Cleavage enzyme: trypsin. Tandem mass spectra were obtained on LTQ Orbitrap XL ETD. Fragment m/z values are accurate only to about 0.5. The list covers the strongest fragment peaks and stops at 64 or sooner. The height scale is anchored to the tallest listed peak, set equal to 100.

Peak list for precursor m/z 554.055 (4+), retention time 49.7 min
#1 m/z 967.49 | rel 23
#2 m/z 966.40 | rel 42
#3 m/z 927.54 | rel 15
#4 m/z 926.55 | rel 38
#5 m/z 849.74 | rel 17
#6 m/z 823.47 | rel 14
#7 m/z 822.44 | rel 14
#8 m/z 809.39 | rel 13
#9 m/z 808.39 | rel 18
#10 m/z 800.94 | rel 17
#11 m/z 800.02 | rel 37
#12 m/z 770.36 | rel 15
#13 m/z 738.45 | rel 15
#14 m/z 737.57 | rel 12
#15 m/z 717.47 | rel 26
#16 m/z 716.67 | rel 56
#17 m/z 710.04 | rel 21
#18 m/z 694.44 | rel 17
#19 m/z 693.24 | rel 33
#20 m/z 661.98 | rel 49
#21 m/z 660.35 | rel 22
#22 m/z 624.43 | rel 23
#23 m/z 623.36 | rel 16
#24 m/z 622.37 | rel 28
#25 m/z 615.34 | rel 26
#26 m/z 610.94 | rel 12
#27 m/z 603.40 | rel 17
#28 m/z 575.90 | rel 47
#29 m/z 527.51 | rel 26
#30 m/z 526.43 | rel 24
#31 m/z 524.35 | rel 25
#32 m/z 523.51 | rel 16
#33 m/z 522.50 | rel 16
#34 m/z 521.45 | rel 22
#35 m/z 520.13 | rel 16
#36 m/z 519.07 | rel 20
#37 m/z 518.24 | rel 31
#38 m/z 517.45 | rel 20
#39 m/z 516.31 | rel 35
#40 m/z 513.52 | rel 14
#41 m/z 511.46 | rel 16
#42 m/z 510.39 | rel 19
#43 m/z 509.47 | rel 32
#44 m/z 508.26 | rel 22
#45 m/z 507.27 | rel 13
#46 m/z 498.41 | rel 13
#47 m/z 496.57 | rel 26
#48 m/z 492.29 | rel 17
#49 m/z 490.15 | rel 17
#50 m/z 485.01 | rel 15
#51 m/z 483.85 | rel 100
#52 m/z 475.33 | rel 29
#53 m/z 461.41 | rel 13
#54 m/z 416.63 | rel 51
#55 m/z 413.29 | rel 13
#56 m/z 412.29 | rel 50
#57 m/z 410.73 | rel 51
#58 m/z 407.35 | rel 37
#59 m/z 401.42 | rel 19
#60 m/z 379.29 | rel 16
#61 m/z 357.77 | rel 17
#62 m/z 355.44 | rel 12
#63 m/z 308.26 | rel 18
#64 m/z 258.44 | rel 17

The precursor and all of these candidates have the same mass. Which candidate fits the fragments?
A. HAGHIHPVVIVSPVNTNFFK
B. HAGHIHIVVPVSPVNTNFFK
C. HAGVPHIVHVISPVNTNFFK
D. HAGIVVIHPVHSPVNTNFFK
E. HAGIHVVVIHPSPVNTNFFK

Answer: E

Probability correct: 99%
Interpreted peaks: b6^2 at 308.26, b7^2 at 357.77, b4 at 379.29, b8^2 at 407.35, b12^3 at 416.63, y8^2 at 483.85, b5 at 516.31, y10^2 at 575.90, b6 at 615.34, b12^2 at 624.43, y6 at 770.36, y14^2 at 800.02, y15^2 at 849.74, b9 at 926.55, b9 iso1 at 927.54, y8 at 966.40, y8 iso1 at 967.49